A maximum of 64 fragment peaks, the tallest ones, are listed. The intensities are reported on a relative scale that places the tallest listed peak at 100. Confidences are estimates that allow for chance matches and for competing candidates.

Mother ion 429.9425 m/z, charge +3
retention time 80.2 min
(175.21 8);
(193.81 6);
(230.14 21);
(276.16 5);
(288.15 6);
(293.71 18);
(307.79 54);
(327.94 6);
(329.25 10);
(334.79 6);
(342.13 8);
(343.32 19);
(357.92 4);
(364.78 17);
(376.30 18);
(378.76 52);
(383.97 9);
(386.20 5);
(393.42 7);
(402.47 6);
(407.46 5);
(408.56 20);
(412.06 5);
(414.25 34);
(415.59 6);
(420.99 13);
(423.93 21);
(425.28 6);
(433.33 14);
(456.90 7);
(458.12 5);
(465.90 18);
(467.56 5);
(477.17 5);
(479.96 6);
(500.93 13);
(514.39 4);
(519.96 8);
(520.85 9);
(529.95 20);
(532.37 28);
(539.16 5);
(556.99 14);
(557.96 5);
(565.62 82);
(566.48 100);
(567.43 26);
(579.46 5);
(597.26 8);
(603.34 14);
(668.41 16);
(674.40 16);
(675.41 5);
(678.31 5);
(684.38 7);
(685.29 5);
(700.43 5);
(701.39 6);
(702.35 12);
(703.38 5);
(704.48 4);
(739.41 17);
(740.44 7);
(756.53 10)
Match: (tmt)-RVEAAVGK(tmt)
ID confidence: 99%
Alternatives: none in contention
Modifications: a TMT 6/10/11-plex tag on the N-terminus and a TMT 6/10/11-plex tag on K8 | Bond coverage: 6 of 7 | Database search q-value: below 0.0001 | From protein: Glutathione S-transferase theta-1 (Gstt1, Q01579) | Precursor neutral mass: 1286.806 Da
Assignments: b3++ = 307.79; b4++ = 343.32; y1 = 376.30; b5++ = 378.76; b1 = 386.20; precursor-H2O+++ = 423.93; y2 = 433.33; b7++ = 456.90; y3-H2O = 514.39; y3 = 532.37; y4 = 603.34; b4-NH3 = 668.41; y5 = 674.40; y5 isotope = 675.41; b5 = 756.53

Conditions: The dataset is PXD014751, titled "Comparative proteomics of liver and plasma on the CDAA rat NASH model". This sample is of Rattus norvegicus origin. Recorded for this sample: strain: Han Wistar (RjHan:WI); time: 12 weeks on diet; diet: CDAA and CSAA animals mixed in one TMT plex. Enzymatic digestion was performed using trypsin. The mass spectrometer used was Orbitrap Fusion Lumos, with CID as the fragmentation method. Fragment masses are of low resolution, good to about 0.5 m/z.